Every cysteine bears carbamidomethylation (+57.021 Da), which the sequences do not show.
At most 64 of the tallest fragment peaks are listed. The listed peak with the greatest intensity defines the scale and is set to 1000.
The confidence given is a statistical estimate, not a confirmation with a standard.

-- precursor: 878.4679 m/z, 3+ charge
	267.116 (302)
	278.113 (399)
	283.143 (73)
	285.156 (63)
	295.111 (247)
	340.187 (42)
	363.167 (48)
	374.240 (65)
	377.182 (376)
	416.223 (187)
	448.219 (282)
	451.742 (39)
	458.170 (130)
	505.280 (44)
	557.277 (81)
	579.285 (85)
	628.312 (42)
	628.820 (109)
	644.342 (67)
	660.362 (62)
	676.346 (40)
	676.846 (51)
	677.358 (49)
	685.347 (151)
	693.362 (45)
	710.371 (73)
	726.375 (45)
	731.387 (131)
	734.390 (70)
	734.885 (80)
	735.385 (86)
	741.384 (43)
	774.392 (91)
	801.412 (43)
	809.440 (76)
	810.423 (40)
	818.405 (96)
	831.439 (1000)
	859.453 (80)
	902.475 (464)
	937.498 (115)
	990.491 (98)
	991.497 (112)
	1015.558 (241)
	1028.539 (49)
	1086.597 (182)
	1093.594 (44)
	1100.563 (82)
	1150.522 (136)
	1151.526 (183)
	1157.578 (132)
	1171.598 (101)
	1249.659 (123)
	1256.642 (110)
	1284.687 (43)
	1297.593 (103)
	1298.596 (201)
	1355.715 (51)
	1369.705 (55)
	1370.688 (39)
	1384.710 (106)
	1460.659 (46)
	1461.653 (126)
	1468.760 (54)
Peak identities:
y3 +VQK: 374.240
y4 +M: 505.280
y7 +GTA: 734.390
y8 +P: 831.439
y8 2+: 416.223
y9 +A: 902.475
y9 2+: 451.742
y10 +I: 1015.558
y11 +A: 1086.597
y12 +Y: 1249.659
b2 +YN: 278.113
b3 +V: 377.182
b4 +A: 448.219
b6 +PV: 644.342
b8 +SS: 818.405
b10 +PI: 1028.539
b11 +E: 1157.578
b12 +V: 1256.642
b13 +Q: 1384.710
NVA internal: 285.156
PIE internal: 340.187
QYA internal: 363.167
PGTAMV internal: 557.277
Top hit: YNVAPVSSPIEVQYAIAPGTAMVQK
Confidence: very likely, 90%
PTMs: none; Precursor mass error: +9.4 ppm; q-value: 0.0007; Order not shown by the fragments: Y1-N2, P5-V6, P9-I10, G19-A21, V23-K25

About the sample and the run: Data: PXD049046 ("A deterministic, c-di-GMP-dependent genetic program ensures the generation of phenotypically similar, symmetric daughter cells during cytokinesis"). Derived from Myxococcus xanthus. Recorded for this sample: material: cells; treatment: biotin 100 µM and cephalexin 35 µg/ml; time: 4 h; medium: 1% CTT liquid medium; extract: streptavidin enrichment of biotinylated proteins, on-bead tryptic digest. Peptides were produced with trypsin as the protease. Fragmentation: HCD; instrument: Orbitrap Exploris 480.